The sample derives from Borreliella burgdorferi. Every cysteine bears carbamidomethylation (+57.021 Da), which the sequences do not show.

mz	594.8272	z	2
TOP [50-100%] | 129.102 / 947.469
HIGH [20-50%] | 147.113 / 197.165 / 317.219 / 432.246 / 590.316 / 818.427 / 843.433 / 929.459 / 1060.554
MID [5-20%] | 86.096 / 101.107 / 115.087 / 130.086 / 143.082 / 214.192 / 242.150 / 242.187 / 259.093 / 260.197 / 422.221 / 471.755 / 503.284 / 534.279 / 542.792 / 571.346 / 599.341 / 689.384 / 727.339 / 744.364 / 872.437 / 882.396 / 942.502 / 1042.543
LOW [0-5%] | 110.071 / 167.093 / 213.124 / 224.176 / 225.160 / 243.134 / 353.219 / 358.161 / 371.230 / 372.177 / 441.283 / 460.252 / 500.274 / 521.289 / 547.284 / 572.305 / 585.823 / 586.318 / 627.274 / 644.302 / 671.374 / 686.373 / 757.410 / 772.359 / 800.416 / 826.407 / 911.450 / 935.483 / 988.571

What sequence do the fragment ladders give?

For the precursor at m/z 594.8272 in charge state 2+, the neutral mass is 1187.640 Da.

y series, C-terminal end first, starting from the mass of water plus a proton (19.018):
y1 147.113: +128.095 = K
y2 260.197: +113.084 = L/I
y3 317.219: +57.022 = G
y4 432.246: +115.027 = perhaps D
y5 503.284: +71.038 = A
y6 590.316: +87.032 = S
y7 689.384: +99.068 = V
y8 818.427: +129.043 = E
y9 947.469: +129.042 = E
y10 1060.554: +113.085 = L/I
What is left from the last y ion to MH+: 128.09 = K

Series: b; read from: N-terminus; start: a proton (1.007):
b2 242.187: +241.180 = a gap that may be K + L/I (this step gives no order)
b3 371.230: +129.043 = E
b4 500.274: +129.044 = E
b5 599.341: +99.067 = V
b6 686.373: +87.032 = S
b7 757.410: +71.037 = A
b8 872.437: +115.027 = perhaps D
b9 929.459: +57.022 = G
b10 1042.543: +113.084 = L/I
Beyond the last b ion, up to the whole peptide (MH+, less water): 128.09 = K

Together the steps give KLEEVSA[115.027 Da]GLK, with each open stretch written as its mass. L stands for leucine or isoleucine, which have the same mass.

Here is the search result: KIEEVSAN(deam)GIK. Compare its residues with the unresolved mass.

115.027 = N(deam) (calculated 115.027)
The whole peptide comes to 1187.640 Da, against 1187.640 measured.

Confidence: almost certain
Peak labels: 86.096: imm(L/I), 101.107: a1, 129.102: y1-18, 130.086: y1-17, 147.113: y1, 214.192: a2, 224.176: b2-18, 225.160: b2-17, 242.187: b2, 243.134: int(IE), 259.093: int(EE), 260.197: y2, 317.219: y3, 353.219: b3-18, 358.161: int(EEV), 371.230: b3, 372.177: int(IEE), 432.246: y4, 500.274: b4, 503.284: y5, 571.346: a5, 572.305: y6-18, 585.823: precursor-18^2, 586.318: precursor-17^2, 590.316: y6, 599.341: b5, 671.374: y7-18, 686.373: b6, 689.384: y7, 757.410: b7, 800.416: y8-18, 818.427: y8, 872.437: b8, 911.450: b9-18, 929.459: b9, 947.469: y9, 1042.543: b10, 1060.554: y10